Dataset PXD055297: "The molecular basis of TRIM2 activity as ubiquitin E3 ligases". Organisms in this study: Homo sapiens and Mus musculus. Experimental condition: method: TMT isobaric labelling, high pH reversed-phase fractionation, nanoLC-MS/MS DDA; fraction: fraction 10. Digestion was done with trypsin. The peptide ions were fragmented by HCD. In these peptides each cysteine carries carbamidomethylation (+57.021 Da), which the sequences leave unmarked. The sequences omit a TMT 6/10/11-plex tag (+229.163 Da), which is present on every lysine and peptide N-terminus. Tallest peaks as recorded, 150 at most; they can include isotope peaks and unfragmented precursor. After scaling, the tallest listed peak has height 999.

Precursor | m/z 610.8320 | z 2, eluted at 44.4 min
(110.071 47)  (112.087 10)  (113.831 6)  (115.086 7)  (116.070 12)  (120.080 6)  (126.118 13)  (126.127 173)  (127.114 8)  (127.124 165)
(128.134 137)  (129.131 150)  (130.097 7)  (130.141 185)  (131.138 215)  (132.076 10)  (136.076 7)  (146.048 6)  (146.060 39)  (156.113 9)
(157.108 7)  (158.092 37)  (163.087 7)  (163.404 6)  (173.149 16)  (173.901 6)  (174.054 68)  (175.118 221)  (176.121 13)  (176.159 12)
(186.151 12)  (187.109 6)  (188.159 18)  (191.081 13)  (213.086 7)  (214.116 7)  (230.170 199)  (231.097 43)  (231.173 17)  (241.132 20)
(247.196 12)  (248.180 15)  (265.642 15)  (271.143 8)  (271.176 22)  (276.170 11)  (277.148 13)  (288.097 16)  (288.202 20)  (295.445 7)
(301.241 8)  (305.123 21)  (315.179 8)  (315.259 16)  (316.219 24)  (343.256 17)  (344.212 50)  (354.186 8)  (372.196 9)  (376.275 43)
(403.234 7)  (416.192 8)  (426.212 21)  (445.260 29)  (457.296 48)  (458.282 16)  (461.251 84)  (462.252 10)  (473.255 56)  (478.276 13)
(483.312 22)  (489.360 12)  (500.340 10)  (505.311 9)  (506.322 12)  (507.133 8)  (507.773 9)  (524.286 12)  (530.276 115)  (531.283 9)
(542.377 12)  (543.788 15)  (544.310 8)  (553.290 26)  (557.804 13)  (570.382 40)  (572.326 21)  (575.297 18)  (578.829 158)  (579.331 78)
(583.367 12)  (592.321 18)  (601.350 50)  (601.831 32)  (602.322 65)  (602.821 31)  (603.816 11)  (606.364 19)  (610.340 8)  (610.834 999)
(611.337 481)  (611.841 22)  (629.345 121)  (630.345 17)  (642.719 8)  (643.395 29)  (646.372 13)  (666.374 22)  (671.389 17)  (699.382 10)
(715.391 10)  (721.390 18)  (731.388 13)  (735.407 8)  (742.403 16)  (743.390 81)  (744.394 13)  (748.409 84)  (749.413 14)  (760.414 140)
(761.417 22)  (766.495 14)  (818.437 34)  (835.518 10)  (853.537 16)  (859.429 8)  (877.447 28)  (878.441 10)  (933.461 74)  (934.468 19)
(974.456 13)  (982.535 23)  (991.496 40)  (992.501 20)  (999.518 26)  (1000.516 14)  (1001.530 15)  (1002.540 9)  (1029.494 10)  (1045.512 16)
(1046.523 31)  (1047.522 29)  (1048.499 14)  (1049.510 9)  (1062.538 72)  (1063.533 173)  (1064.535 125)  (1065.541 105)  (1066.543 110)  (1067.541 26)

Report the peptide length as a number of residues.
It has 8 residues.

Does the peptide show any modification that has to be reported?
Yes. On the peptide: oxidation to kynurenine on W6.

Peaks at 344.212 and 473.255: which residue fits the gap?
Gap 129.043: glutamate (E), residue mass 129.043.

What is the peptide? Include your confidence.
  NEGVNW[+3.9949]LR - 0.90

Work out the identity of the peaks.
immonium R-NH3 at 112.09; tag reporter at 126.12; tag reporter at 126.13; tag reporter at 127.12; tag reporter at 128.13; tag reporter at 129.13; tag reporter at 130.14; tag reporter at 131.14; y1-H2O at 157.11; y1-NH3 at 158.09; y1 at 175.12; y1 iso1 at 176.12; whole tag at 230.17; whole tag iso1 at 231.17; y2-NH3 at 271.18; y2 at 288.20; a1 at 316.22; b1 at 344.21; a2 at 445.26; y3-NH3 at 461.25; y3-NH3 iso1 at 462.25; b2 at 473.26; y3 at 478.28; b3 at 530.28; b3 iso1 at 531.28; y4-NH3 at 575.30; y4 at 592.32; a4 at 601.35; prec-H2O 2+ at 601.83; prec-NH3 2+ at 602.32; prec-NH3 2+ iso1 at 602.82; prec 2+ at 610.83; prec 2+ iso1 at 611.34; prec 2+ iso2 at 611.84; b4 at 629.35; b4 iso1 at 630.35; a5 at 715.39; y6-NH3 at 731.39; b5 at 743.39; b5 iso1 at 744.39; y6 at 748.41; y6 iso1 at 749.41; y7 at 877.45; b6 at 933.46; b6 iso1 at 934.47